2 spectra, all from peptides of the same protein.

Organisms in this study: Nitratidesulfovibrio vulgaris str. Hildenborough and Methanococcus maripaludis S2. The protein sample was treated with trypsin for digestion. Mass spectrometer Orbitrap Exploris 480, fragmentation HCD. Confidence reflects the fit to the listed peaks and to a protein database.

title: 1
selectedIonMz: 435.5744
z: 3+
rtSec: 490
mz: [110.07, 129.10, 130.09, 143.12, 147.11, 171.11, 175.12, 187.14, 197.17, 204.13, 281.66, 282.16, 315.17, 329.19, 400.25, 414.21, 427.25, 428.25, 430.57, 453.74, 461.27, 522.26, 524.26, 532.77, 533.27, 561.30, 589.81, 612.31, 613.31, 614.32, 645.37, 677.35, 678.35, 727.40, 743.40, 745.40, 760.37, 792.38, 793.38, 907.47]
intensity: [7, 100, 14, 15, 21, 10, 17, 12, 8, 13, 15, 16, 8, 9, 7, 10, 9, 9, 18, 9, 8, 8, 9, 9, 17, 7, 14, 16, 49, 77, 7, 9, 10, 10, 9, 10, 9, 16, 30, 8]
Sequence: KLGTIDDTKEGK [99%]
Fragment matches: 129.10 (y1-H2O), 130.09 (y1-NH3), 147.11 (y1), 204.13 (y2), 281.66 (y5(2+)), 315.17 (y3-H2O), 400.25 (b4), 414.21 (b8-NH3(2+)), 461.27 (y4), 677.35 (y6), 743.40 (b7), 792.38 (y7)

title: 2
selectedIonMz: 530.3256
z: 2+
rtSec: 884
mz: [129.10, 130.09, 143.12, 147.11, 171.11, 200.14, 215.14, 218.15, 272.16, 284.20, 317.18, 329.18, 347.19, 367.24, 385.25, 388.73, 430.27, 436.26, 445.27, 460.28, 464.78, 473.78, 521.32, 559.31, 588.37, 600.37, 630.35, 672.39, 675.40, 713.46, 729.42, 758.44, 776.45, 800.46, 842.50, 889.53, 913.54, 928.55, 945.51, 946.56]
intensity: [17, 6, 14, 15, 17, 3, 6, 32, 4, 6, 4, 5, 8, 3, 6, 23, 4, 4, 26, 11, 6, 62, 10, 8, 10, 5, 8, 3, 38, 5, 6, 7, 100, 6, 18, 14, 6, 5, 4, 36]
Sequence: LGITSKIEAK [99%]
Fragment matches: 129.10 (y1-H2O), 130.09 (y1-NH3), 143.12 (a2), 147.11 (y1), 171.11 (b2), 215.14 (int. IT), 218.15 (y2), 272.16 (int. GIT), 284.20 (b3), 317.18 (int. TSK), 329.18 (y3-H2O), 347.19 (y3), 367.24 (b4-H2O), 385.25 (b4), 388.73 (y7(2+)), 430.27 (int. ITSK), 436.26 (y8-H2O(2+)), 445.27 (y8(2+)), 460.28 (y4), 464.78 (y9-H2O(2+)), 473.78 (y9(2+)), 521.32 (p-H2O(2+)), 588.37 (y5), 600.37 (b6), 675.40 (y6), 713.46 (b7), 758.44 (y7-H2O), 776.45 (y7), 842.50 (b8), 889.53 (y8), 913.54 (b9), 928.55 (y9-H2O), 946.56 (y9)

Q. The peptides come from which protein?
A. Conserved hypothetical archaeal protein (MMP0059, Q6M158, Methanococcus maripaludis).

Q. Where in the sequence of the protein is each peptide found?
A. KLGTIDDTKEGK (93-104), LGITSKIEAK (119-128).

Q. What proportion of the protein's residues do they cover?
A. Coverage 16% (22/140 residues).